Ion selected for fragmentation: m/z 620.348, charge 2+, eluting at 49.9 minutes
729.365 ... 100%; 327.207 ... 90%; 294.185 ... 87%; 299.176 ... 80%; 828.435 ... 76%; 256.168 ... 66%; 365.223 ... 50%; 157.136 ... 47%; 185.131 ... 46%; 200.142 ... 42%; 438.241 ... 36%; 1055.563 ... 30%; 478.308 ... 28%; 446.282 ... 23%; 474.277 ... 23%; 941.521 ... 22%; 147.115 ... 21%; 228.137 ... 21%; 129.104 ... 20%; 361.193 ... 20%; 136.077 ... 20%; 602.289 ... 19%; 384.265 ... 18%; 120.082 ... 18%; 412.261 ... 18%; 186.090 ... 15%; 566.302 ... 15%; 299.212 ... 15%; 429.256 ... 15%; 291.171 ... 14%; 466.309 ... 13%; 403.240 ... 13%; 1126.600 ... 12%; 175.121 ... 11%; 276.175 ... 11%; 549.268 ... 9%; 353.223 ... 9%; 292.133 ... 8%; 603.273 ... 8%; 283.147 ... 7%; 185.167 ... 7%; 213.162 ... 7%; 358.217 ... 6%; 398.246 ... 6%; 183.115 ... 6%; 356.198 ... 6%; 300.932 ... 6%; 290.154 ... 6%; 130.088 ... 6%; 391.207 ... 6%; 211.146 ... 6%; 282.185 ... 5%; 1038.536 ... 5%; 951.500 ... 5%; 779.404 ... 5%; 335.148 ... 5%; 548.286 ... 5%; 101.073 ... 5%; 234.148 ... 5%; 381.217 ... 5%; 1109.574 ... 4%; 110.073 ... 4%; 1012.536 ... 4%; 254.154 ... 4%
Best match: LANLVYQFGSK
ID confidence: 0.99
Modified residues: none
Molecular formula: C58H90N14O16
Intensity explained: 63%
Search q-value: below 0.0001
Neutral mass: 1238.681 Da
Residues whose order the peaks leave open: none
Explained peaks: immonium Q at 101.07; immonium F at 120.08; y_1-H2O at 129.10; y_1-NH3 at 130.09; immonium Y at 136.08; y_1 at 147.12; a_2 at 157.14; b_2 at 185.13; internal LV-CO at 185.17; internal AN at 186.09; internal NL-CO at 200.14; internal LV at 213.16; internal NL at 228.14; y_2 at 234.15; y_3 at 291.17; internal YQ at 292.13; b_3 at 299.18; internal NLV at 327.21; a_4 at 384.27; internal ANLV at 398.25; b_4 at 412.26; y_4 at 438.24; y_5-H2O at 548.29; y_5-NH3 at 549.27; y_5 at 566.30; y_6 at 729.37; y_7 at 828.44; y_8 at 941.52; y_9-NH3 at 1038.54; y_9 at 1055.56; y_10-NH3 at 1109.57; y_10 at 1126.60

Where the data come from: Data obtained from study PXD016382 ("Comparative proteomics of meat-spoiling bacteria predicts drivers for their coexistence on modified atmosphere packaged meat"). Sample details: material: bacterial cells; medium: meat simulation medium; time: exponential growth phase. Proteins were subjected to digestion with trypsin. Precursors were fragmented using HCD; instrument: Q Exactive HF-X.